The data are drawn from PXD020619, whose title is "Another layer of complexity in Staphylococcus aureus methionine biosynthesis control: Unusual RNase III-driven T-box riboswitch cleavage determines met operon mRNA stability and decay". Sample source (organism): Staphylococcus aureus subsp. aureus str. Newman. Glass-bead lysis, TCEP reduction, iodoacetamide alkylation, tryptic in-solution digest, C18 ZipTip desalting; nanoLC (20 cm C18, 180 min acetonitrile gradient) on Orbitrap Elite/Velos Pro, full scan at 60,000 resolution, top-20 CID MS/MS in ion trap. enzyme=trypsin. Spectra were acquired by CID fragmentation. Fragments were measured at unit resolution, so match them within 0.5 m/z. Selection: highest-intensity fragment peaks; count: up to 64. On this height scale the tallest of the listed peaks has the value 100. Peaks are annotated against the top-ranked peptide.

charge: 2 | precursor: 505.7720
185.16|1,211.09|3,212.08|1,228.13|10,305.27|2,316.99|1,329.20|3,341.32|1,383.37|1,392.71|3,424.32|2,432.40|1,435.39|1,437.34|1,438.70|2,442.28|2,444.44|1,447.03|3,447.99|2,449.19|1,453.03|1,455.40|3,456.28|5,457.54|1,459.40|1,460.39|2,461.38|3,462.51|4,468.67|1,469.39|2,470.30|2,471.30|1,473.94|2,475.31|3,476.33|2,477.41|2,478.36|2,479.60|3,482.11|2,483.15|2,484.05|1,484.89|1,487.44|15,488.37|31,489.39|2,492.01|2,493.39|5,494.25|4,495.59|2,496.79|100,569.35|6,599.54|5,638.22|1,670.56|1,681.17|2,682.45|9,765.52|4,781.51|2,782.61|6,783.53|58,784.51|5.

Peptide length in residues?
9 amino acid residues.

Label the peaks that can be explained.
455.40 y(4), 569.35 y(5) +N, 682.45 y(6) +L, 783.53 y(7) +T, 456.28 y(8)^2+ +Q, 228.13 b(2) +VQ, 329.20 b(3) +T, 765.52 y(7)-H2O, 211.09 b(2)-NH3, 424.32 b(4)-H2O, 781.51 b(7)-H2O, 496.79 p-H2O^2+, 784.51 y(7) 13C

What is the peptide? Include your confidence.
VQTLNNEGK[+8.0142]
Assignment confidence: 0.99
Other candidates: -

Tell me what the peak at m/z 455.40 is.
The ion at m/z 455.40 is y(4), corresponding to the last 4 residues (NEGK), charge 1+.